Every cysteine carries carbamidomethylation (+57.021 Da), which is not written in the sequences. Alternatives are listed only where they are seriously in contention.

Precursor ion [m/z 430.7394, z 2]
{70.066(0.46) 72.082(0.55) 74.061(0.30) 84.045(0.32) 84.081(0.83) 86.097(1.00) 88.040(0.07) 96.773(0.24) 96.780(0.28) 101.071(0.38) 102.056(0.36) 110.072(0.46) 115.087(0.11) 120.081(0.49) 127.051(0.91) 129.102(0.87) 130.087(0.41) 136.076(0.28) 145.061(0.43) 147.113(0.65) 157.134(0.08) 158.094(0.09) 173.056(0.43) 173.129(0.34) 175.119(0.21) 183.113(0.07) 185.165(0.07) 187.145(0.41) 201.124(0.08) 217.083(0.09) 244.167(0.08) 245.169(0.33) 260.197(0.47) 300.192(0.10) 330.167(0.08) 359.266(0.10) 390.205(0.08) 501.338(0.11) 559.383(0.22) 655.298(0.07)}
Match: GDESLVIK
Estimated probability: 99%
Formula: C37H65N9O14 | Precursor error: -1.0 ppm | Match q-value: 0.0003 | Protein: Bifunctional glutathionylspermidine synthetase/amidase (gss, P0AES0) | Species: Escherichia coli
Fragment annotation: 147.11 [y1+]; 260.20 [y2+]; 359.27 [y3+]; 559.38 [y5+]; 173.06 [b2+]; 129.10 [y1-H2O+]; 130.09 [y1-NH3+]; 145.06 [a2+]; 300.19 [internal-SLV]; 330.17 [internal-ESL]; 72.08 [Imm-V]; 84.05 [Imm-E-H2O]; 84.08 [Imm-K-NH3]; 86.10 [Imm-L/I]; 88.04 [Imm-D]; 102.06 [Imm-E]

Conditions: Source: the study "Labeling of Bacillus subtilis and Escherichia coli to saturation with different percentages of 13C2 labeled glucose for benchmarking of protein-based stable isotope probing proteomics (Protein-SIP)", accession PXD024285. Species listed for the study: Escherichia coli and Bacillus subtilis subsp. subtilis 6051-HGW. Conditions of this sample: strain: K12; material: cells; medium: M9 minimal medium with glucose; treatment: glucose-2-13C labeling; dose: 0% 13C2 glucose (natural abundance). The protein sample was treated with trypsin for digestion. Instrument used: Q Exactive Plus. Fragmentation used: HCD.